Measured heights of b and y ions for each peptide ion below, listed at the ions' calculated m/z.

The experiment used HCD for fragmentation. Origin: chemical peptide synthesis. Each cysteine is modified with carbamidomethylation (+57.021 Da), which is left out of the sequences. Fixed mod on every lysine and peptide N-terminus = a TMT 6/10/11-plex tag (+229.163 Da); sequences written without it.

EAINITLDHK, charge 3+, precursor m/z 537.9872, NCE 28
257.171 100 y2^2+
314.684 48 y3^2+
359.213 4 b1
371.226 39 y4^2+
376.276 62 y1
421.750 37 y5^2+
430.250 12 b2
478.292 7 y6^2+
513.335 84 y2
535.314 3 y7^2+
543.334 27 b3
618.843 18 b9^2+
627.374 6 y9^2+
628.362 81 y3
657.377 83 b4
741.446 32 y4
770.461 35 b5
842.493 17 y5
871.509 23 b6
955.577 1 y6
984.593 6 b7
1099.620 25 b8

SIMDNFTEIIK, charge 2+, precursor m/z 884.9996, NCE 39
317.202 60 b1
376.276 96 y1
430.286 42 b2
489.360 54 y2
561.327 26 b3
602.444 29 y3
676.354 100 b4
731.486 20 y4
790.397 33 b5
832.534 23 y5
937.465 20 b6
979.603 12 y6
1038.513 14 b7
1093.646 23 y7
1167.555 46 b8
1208.672 15 y8
1280.639 31 b9
1339.713 13 y9
1393.724 13 b10
1452.797 6 y10

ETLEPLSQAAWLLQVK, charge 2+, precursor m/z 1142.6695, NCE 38
359.213 30 b1
376.276 45 y1
460.260 35 b2
475.344 20 y2
573.345 38 b3
603.403 23 y3
702.387 100 b4
716.487 32 y4
799.440 7 b5
829.571 15 y5
912.524 16 b6
999.556 9 b7
1015.650 13 y6
1086.687 9 y7
1127.615 9 b8
1198.652 13 b9
1269.689 23 b10
1455.768 9 b11
1582.952 9 y12

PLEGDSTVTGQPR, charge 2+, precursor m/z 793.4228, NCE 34
175.119 28 y1
272.172 34 y2
440.307 37 b2
569.350 49 b3
657.368 11 y6
741.398 84 b5
845.448 100 y8
929.478 29 b7
960.474 12 y9
1017.496 58 y10
1028.546 23 b8
1146.539 27 y11
1259.623 13 y12
1314.674 33 b11
1411.727 22 b12

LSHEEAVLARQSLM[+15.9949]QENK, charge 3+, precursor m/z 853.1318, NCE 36
343.254 11 b1
376.276 8 y1
413.219 3 b5^2+
430.286 7 b2
448.737 10 b6^2+
490.319 8 y2
498.272 5 b7^2+
554.814 2 b8^2+
567.345 4 b3
590.332 1 b9^2+
619.361 5 y3
668.383 4 b10^2+
696.388 5 b4
732.412 2 b11^2+
747.420 5 y4
775.928 2 b12^2+
825.430 5 b5
831.464 16 y12^2+
832.470 100 b13^2+
866.982 2 y13^2+
894.455 2 y5
896.468 4 b6
931.504 2 y14^2+
995.536 4 b7
996.025 1 y15^2+
1034.538 2 b16^2+
1064.555 1 y16^2+
1091.560 1 b17^2+
1094.571 1 y7
1108.071 2 y17^2+
1108.620 5 b8
1179.657 3 b9

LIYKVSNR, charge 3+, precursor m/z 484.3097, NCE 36
175.119 78 y1
289.162 6 y2
343.254 49 b1
376.194 14 y3
416.764 15 y5^2+
456.338 31 b2
475.262 27 y4
488.833 100 b4^2+
498.295 26 y6^2+
538.368 48 b5^2+
554.837 63 y7^2+
581.884 27 b6^2+
619.402 17 b3
638.905 68 b7^2+
832.520 5 y5
995.584 9 y6
1108.668 6 y7

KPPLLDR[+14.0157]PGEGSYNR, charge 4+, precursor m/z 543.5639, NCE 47
175.119 100 y1
289.162 14 y2
294.218 84 b1^2+
342.744 20 b2^2+
391.270 3 b3^2+
440.201 11 y8^2+
447.812 40 b4^2+
452.225 11 y3
504.355 11 b5^2+
525.260 45 y9^2+
525.992 4 b10^3+
539.257 8 y4
544.999 8 b11^3+
561.868 33 b6^2+
574.010 8 b12^3+
582.773 6 y10^2+
587.428 37 b1
596.279 46 y5
639.315 14 y11^2+
666.379 5 b14^3+
695.857 11 y12^2+
725.321 13 y6
744.384 17 y13^2+
782.343 45 y7
792.910 33 y14^2+
879.396 82 y8

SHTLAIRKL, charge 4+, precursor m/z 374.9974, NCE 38
132.102 3 y1
227.634 36 b2^2+
278.158 18 b3^2+
317.202 67 b1
323.234 7 y3^2+
334.700 3 b4^2+
336.877 14 b7^3+
370.219 4 b5^2+
379.776 17 y4^2+
394.262 1 y8^3+
415.295 100 y5^2+
454.261 45 b2
471.837 63 y6^2+
489.360 28 y2
522.361 29 y7^2+
590.890 1 y8^2+

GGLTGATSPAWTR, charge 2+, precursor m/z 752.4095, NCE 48
175.119 100 y1
276.167 17 y2
287.192 43 b1
344.213 88 b2
445.230 19 y8^2+
457.297 54 b3
462.246 8 y3
533.283 3 y4
558.345 36 b4
615.366 71 b5
630.336 16 y5
686.403 40 b6
717.368 5 y6
787.451 16 b7
818.416 3 y7
874.483 10 b8
889.453 2 y8
946.474 3 y9

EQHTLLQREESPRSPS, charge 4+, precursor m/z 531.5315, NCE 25
312.669 55 b3^2+
359.213 25 b1
363.193 80 b4^2+
419.735 15 b5^2+
476.277 5 b6^2+
487.271 20 b2
498.602 10 b10^3+
500.599 5 y13^3+
543.289 5 y5
546.285 10 y14^3+
586.786 15 y10^2+
588.971 25 y15^3+
624.330 15 b3
643.328 60 y11^2+
699.870 100 y12^2+
750.394 75 y13^2+

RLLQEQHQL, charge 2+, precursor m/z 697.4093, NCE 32
260.160 8 y2
386.271 6 b1
397.219 16 y3
435.274 6 b5^2+
499.303 19 b6^2+
525.278 3 y4
567.833 74 b7^2+
612.439 6 b3
631.862 100 b8^2+
740.498 6 b4
782.379 2 y6
869.541 21 b5
997.599 28 b6
1008.547 4 y8
1134.658 19 b7

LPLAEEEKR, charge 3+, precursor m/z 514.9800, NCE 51
175.119 68 y1
266.692 11 y2^2+
331.213 6 y3^2+
343.254 100 b1
395.735 4 y4^2+
440.307 14 b2
532.377 7 y2
552.317 4 y7^2+
553.391 24 b3
600.843 8 y8^2+
624.428 8 b4
661.419 3 y3
753.471 3 b5
990.542 8 y6
1103.626 4 y7

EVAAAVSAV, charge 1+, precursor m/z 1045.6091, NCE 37
359.213 76 b1
458.281 58 b2
529.318 82 b3
600.355 100 b4
671.393 79 b5
770.461 17 b6
857.493 7 b7